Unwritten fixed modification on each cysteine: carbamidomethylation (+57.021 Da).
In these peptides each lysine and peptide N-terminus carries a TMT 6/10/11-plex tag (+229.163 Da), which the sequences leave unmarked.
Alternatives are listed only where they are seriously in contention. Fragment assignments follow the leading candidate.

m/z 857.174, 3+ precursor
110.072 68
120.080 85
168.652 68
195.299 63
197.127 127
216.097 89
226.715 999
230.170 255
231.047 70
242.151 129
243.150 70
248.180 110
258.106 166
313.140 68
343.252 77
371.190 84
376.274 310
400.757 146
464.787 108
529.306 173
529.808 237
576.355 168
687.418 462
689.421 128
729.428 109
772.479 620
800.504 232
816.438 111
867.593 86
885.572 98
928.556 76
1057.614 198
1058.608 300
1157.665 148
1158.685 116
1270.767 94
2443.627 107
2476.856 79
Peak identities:
376.274 → y(1) +K
576.355 → y(3) +AE
772.479 → y(5) +PV
885.572 → y(6) +L
343.252 → b(1) +L
687.418 → b(5)
800.504 → b(6) +L
928.556 → b(7) +Q
1057.614 → b(8) +E
371.190 → int LQE
230.170 → tag ion
Sequence: LSSGLLQEVIVTNTLPVAEK
Reliability: 90%
Intensity explained: 39%
Bond coverage: 9 of 19
Observed mass: 2568.500 Da
Order not shown by the fragments: S2-L5, V9-T14, P16-V17, A18-E19

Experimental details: The sample was obtained from Arabidopsis thaliana. Recorded for this sample: material: whole seedlings. The digesting enzyme was trypsin. Data were collected with HCD fragmentation on Q Exactive.